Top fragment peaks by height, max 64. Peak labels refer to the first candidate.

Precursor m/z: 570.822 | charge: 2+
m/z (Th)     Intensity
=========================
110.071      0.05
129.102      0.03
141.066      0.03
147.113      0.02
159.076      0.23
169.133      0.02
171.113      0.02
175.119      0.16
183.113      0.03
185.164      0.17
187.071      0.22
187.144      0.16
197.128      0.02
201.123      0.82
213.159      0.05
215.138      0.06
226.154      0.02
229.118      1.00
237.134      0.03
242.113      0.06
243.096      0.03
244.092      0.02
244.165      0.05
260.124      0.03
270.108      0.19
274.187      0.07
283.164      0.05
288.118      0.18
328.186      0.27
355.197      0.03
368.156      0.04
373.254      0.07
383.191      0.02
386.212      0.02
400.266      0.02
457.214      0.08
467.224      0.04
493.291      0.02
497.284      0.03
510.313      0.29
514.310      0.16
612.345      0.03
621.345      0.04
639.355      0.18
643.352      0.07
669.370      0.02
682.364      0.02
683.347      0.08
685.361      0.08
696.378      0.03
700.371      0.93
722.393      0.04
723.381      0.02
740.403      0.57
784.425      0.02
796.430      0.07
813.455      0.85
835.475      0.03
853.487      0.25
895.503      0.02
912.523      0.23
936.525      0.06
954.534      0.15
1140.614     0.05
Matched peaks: 147.113 (y1 +K), 244.165 (y2 +P), 400.266 (y3 +R), 514.310 (y4 +N), 643.352 (y5 +E), 700.371 (y6 +G), 813.455 (y7 +I), 912.523 (y8 +V), 229.118 (b2 +DL), 328.186 (b3 +V), 129.102 (y1-H2O), 226.154 (y2-H2O), 497.284 (y4-NH3), 682.364 (y6-H2O), 683.347 (y6-NH3), 796.430 (y7-NH3), 895.503 (y8-NH3), 201.123 (a2), 159.076 (int. GE-CO), 171.113 (int. IG), 185.164 (int. LV-CO), 187.071 (int. GE), 213.159 (int. LV), 244.092 (int. EN), 457.214 (int. GENR)
Call: DLVIGENRPK
Reliability: 99%
Modifications: none; Molecular formula: C49H85N15O16; Theoretical neutral mass: 1139.6299 Da; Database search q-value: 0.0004; Measured neutral mass: 1139.629 Da; Order taken from the database: D1-L2

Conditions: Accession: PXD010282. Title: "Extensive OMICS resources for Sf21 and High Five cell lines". The study covers Spodoptera frugiperda and Trichoplusia ni. Recorded for this sample: strain: Sf21; material: cells; extract: tryptic peptides, high pH reversed-phase prefractionated; method: MaxQuant Andromeda peak list, HCD FTMS. Proteins were subjected to digestion with trypsin. Processing: isotope clusters collapsed and converted to charge 1; other peaks left as measured.